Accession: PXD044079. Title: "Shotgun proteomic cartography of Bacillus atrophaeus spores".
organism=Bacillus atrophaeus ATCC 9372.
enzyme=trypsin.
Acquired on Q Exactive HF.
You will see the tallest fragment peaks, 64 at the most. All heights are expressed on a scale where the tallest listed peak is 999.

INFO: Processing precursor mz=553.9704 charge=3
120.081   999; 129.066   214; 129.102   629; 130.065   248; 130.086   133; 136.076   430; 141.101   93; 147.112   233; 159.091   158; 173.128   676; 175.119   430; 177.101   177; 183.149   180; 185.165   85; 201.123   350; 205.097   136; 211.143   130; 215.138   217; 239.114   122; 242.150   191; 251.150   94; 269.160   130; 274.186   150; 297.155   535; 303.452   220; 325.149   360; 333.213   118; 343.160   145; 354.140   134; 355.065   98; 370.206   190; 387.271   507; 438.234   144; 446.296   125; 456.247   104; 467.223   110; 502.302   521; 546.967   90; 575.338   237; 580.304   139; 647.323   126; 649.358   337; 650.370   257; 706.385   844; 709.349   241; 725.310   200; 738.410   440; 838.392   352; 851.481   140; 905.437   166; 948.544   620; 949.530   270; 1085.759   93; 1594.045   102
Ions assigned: 147.112 (y1 +K); 333.213 (y3 +SV); 446.296 (y4 +L); 575.338 (y5 +E); 738.410 (y6 +Y); 851.481 (y7 +L); 948.544 (y8 +P); 343.160 (b4); 456.247 (b5 +L); 129.102 (y1-H2O); 130.086 (y1-NH3); 215.138 (y4-NH3^2); 650.370 (y11-H2O^2); 325.149 (b4-H2O); 438.234 (b5-H2O); 370.206 (LQQ internal); 136.076 (immonium Y)
Likeliest peptide: EGGVLQQPLYELSVK
Probability correct: 99%
Alternative assignments: none close
Modified residues: none
Chemical formula: C75H122N18O24
Theoretical neutral mass: 1658.8879 Da
Explained intensity: 32%
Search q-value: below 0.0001
Source protein: Large ribosomal subunit protein bL25 (rplY, A0ABM5M3G2)
Species: Bacillus atrophaeus
Order taken from the database: E1-V4, S13-V14
Likely also present: LSEHLEELGFDLVR, charge 3, m/z 552.96; its peaks: 175.119 (y1); 201.123 (b2); 274.186 (y2); 387.271 (y3); 467.223 (b4); 580.304 (b5); 706.385 (y6); 709.349 (b6); 838.392 (b7)